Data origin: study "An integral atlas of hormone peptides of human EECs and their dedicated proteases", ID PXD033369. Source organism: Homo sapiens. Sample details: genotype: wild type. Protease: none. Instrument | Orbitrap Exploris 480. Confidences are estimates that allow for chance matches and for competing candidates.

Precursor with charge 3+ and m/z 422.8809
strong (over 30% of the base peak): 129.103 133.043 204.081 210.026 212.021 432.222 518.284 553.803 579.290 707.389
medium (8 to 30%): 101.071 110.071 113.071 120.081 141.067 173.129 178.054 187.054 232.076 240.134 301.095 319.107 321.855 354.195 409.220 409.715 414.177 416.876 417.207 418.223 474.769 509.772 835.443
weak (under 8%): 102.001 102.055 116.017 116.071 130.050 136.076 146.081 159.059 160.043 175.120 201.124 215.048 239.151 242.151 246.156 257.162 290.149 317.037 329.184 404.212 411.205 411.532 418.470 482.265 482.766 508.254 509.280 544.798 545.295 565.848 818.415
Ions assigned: 246.156 [y2 +RA], 432.222 [y4 +GE], 579.290 [y5 +F], 290.149 [y5++], 707.389 [y6 +K], 354.195 [y6++], 835.443 [y7 +Q], 418.223 [y7++], 474.769 [y8++ +L], 518.284 [y9++ +S], 553.803 [y10++ +A], 232.076 [b2 +C(+57.02)A], 319.107 [b3 +S], 818.415 [y7-NH3], 409.220 [y7-H2O++], 409.715 [y7-NH3++], 509.280 [y9-H2O++], 509.772 [y9-NH3++], 544.798 [y10-H2O++], 545.295 [y10-NH3++], 301.095 [b3-H2O], 414.177 [b4-H2O], 133.043 [a1], 204.081 [a2], 416.876 [parent-H2O+++], 417.207 [parent-NH3+++], 173.129 [int(SL-CO)], 201.124 [int(SL)], 242.151 [int(LQ)], 257.162 [int(QK)], 329.184 [int(SLQ)], 101.071 [imm(Q)], 102.055 [imm(E)], 120.081 [imm(F)]
Candidates:
1. C(+57.02)ASLQKFGERA (prob. 0.50)
2. C(+57.02)ASIQKFGERA (prob. 0.50)
These differ only by I and L, which have the same mass.